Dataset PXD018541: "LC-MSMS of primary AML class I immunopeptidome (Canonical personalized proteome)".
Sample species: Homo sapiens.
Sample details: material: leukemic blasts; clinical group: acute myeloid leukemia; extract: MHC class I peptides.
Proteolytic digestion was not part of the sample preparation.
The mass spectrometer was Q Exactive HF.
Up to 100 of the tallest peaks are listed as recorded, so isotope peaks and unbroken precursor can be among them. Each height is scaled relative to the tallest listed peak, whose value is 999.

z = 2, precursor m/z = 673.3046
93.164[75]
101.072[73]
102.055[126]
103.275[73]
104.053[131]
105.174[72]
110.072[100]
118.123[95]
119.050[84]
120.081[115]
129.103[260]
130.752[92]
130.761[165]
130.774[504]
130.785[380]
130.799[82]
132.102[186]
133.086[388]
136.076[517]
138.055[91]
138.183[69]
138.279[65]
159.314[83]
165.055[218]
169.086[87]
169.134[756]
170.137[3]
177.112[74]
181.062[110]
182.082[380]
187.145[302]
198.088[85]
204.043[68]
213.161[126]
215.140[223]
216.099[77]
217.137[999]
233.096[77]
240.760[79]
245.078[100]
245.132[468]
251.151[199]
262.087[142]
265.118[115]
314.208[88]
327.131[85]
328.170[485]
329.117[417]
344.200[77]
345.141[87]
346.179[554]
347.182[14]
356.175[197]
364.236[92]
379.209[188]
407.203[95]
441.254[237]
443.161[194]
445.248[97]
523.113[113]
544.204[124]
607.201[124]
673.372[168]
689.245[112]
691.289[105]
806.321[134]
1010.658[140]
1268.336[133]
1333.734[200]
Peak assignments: 182.082 [y1 +Y] | 329.117 [y2 +M(ox)] | 443.161 [y3 +N] | 544.204 [y4 +T] | 245.132 [b2 +IM] | 346.179 [b3 +T] | 265.118 [y2-CH4SO] | 328.170 [b3-H2O] | 441.254 [b4-H2O] | 217.137 [a2] | 314.208 [int. TLV] | 327.131 [int. ETN-H2O] | 345.141 [int. ETN] | 445.248 [int. MTLV] | 102.055 [immonium E] | 104.053 [immonium M] | 136.076 [immonium Y] | 347.182 [b3 M+1]
Candidates:
1. IMTLVDETNM(ox)Y (confident, 99%)
Molecular formula: C57H92N12O21S2
Calculated monoisotopic mass: 1344.5941 Da
Error: +0.4 ppm
Protein match: Prefoldin subunit 1 (PFDN1, O60925)
Stretches of unproven order: I1-M2, L4-E7